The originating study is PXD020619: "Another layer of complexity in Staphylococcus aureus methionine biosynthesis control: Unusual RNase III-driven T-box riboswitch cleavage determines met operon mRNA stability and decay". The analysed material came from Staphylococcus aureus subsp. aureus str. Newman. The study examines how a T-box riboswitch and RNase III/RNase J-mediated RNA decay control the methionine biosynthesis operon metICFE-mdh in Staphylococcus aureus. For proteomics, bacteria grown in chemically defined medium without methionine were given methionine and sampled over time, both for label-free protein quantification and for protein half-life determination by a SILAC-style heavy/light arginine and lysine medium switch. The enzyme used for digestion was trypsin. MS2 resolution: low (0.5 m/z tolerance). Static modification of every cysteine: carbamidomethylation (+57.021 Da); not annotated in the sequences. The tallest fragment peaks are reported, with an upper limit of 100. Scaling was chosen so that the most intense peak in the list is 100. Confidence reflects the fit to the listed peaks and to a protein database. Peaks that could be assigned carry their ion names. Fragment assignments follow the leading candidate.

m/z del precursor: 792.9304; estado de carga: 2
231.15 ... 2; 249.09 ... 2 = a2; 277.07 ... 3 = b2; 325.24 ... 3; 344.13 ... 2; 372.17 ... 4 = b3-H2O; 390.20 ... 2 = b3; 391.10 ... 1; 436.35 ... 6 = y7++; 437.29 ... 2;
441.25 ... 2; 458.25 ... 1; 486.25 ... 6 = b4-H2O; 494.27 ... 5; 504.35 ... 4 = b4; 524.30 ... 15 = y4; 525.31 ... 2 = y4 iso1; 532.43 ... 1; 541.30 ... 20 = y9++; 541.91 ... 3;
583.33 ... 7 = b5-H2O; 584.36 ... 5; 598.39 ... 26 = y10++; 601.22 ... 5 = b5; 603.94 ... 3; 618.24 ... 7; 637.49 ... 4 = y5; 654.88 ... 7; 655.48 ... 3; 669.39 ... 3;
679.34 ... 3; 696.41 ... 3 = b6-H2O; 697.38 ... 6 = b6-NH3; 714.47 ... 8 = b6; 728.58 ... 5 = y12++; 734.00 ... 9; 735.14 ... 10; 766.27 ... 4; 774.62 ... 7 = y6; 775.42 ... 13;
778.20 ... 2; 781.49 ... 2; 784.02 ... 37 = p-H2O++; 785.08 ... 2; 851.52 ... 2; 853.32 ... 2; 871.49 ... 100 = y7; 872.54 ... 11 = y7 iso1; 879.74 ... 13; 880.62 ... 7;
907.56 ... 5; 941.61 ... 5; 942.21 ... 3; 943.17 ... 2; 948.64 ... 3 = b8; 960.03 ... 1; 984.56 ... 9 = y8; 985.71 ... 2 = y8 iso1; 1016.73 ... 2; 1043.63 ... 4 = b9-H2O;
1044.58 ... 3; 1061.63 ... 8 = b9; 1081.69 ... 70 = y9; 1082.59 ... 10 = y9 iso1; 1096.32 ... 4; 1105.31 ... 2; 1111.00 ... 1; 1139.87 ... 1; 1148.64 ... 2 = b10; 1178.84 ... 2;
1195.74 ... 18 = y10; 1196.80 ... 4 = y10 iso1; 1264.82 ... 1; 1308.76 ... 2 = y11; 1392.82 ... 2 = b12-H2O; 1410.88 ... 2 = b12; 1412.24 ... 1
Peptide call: EFINPLPHISYVR (near certain)
PTMs: none; Elemental formula: C75H113N19O19; Calculated mass: 1583.8460 Da; Precursor error: +0.1 ppm; Explained intensity: 74%; Bond coverage: 11 of 12; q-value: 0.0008; Species: Staphylococcus aureus; Precursor neutral mass: 1583.846 Da